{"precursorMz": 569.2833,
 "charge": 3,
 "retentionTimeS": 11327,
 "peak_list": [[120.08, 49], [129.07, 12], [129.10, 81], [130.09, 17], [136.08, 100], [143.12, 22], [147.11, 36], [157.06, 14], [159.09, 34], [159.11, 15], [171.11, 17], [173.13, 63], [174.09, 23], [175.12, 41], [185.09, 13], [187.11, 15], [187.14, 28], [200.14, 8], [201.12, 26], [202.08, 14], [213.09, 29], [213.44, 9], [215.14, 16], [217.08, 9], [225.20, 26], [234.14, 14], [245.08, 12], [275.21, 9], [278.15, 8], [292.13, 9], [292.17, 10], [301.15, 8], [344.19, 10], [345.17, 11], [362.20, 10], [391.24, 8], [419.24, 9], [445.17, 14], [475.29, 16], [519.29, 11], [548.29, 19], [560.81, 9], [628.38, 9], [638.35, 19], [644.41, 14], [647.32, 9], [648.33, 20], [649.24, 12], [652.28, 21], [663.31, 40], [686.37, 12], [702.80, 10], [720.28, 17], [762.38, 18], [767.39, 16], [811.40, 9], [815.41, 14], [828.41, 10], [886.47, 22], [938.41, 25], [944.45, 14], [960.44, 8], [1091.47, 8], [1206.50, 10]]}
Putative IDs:
1) KYNIEYQEYLQSK - good
Modifications: none | Chemical formula: C78H116N18O25 | Cleavages seen: 10 of 12 | Precursor neutral mass: 1704.828 Da | Stretches of unproven order: K1-Y2, N3-I4
Peaks accounted for: {"y1": 147.11, "y2": 234.14, "y3": 362.20, "y4": 475.29, "y5": 638.35, "y6": 767.39, "b2": 292.17, "b4": 519.29, "b5": 648.33, "b6": 811.40, "y1-H2O": 129.10, "y1-NH3": 130.09, "y3-H2O": 344.19, "y3-NH3": 345.17, "immonium Y": 136.08}

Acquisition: Species listed for the study: Callithrix jacchus and Mus musculus. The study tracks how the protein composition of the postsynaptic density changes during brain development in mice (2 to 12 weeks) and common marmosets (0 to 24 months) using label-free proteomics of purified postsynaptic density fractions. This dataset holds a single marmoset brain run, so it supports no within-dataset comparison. Sample conditions: health: normal; time: adult; extract: postsynaptic density fraction. The protease here was trypsin. Precursors were fragmented using HCD; instrument: Q Exactive HF-X.